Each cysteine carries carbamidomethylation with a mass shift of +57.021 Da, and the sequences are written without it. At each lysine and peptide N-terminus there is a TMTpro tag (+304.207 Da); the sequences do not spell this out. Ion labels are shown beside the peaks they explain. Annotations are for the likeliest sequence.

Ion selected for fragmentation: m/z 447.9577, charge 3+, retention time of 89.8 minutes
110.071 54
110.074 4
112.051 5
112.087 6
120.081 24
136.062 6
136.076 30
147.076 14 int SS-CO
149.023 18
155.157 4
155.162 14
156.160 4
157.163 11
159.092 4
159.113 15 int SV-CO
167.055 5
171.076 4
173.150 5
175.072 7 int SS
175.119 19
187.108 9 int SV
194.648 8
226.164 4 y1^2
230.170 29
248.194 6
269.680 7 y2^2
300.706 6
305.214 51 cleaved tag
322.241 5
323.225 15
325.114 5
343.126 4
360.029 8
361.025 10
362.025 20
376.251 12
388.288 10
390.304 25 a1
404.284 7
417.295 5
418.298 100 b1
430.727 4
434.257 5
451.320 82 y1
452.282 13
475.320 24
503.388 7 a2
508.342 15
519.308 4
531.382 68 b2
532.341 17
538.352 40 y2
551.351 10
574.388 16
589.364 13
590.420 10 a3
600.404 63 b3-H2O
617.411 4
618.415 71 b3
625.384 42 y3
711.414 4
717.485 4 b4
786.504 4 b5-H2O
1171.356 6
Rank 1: LLSVSSK - 0.98
Modifications: only the fixed ones
Formula: C48[13C]14H110N10[15N]4O17
Monoisotopic mass: 1340.8524 Da
Mass error: -0.9 ppm
Intensity explained: 55%
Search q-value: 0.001
Precursor neutral mass: 1340.851 Da
Residues whose order the peaks leave open: none

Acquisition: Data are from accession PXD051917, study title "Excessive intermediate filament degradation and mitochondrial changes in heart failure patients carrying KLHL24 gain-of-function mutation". The sample is from Homo sapiens. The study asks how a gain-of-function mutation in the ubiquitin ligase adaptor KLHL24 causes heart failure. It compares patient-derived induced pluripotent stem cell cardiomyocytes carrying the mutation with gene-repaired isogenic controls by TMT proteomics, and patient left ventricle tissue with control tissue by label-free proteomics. Proteins were proteolysed with trypsin. Fragment spectra were generated by HCD and measured on Orbitrap Exploris 480.